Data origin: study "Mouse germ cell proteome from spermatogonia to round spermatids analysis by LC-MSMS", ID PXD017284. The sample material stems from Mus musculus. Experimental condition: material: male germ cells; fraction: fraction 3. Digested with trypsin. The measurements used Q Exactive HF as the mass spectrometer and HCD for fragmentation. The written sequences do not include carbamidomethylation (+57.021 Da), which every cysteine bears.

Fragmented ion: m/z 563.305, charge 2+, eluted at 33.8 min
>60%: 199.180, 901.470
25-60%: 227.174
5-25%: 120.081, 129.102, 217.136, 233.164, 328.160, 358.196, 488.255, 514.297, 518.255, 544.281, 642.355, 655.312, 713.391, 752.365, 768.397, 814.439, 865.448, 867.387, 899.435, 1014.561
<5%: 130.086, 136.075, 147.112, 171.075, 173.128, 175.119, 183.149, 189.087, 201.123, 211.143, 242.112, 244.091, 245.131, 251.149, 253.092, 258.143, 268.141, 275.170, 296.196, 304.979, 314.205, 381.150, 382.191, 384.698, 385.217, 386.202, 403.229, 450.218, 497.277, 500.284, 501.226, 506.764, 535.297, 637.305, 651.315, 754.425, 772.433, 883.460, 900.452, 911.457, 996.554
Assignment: LLMLHN(+0.98)QQK (high, 99%)
PTMs: deamidation on N6
Calculated monoisotopic mass: 1124.6012 Da
Share of listed intensity explained: 40%
Bond coverage: 8 of 8
Peak identities:
y1-H2O: 129.102
y1-NH3: 130.086
y1: 147.112
a2: 199.180
b2: 227.174
y2-NH3: 258.143
y2: 275.170
y5^2+: 328.160
internal HN(+0.98)Q: 381.150
internal MLH: 382.191
y6^2+: 384.698
y3-H2O: 385.217
y3-NH3: 386.202
y3: 403.229
y7^2+: 450.218
y4-NH3: 501.226
y8^2+: 506.764
y4: 518.255
y5: 655.312
y6: 768.397
y7: 899.435